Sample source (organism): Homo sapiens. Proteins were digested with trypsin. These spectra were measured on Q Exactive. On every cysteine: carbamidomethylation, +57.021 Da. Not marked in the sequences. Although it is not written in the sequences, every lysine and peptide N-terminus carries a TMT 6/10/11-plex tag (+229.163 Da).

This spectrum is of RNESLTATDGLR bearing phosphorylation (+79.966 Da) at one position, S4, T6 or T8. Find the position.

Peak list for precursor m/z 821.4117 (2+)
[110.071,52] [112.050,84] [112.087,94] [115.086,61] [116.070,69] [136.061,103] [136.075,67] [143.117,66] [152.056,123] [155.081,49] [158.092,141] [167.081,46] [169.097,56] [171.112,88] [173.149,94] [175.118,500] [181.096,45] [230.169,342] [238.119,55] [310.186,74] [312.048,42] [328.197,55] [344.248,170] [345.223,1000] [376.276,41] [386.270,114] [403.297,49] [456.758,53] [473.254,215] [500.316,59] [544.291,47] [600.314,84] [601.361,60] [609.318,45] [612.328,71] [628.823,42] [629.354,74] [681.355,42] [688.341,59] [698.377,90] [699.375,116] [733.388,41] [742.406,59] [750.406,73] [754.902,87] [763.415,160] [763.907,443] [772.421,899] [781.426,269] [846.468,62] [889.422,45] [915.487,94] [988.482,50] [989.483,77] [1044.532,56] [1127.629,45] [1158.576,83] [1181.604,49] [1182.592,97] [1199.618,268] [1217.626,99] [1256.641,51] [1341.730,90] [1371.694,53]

The position is S4, as in RNES(+79.97)LTATDGLR. Ion evidence (y7 at 733.388 and y8 at 846.468) fits S4, not T6. The assignment to S4 agrees with y7 at 733.388 and y8 at 846.468, while the assignment to T8 does not.

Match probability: 98%
Fragment matches: imm(R-NH3) = 112.087, internal GL-CO = 143.117, y1-NH3 = 158.092, internal GL = 171.112, y1 = 175.118, whole tag = 230.169, y3-NH3 = 328.197, y3 = 345.223, b1 = 386.270, b6-H3PO4++ = 456.758, b2 = 500.316, b9-H3PO4++ = 600.314, a3 = 601.361, b3-NH3 = 612.328, b10-H3PO4++ = 628.823, b3 = 629.354, b4-H3PO4 = 698.377, y7 = 733.388, prec-H3PO4++ = 772.421, y8 = 846.468, y9-H3PO4 = 915.487, y10-H3PO4 = 1044.532, y11-H3PO4 = 1158.576, b9-H3PO4 = 1199.618, b10-H3PO4 = 1256.641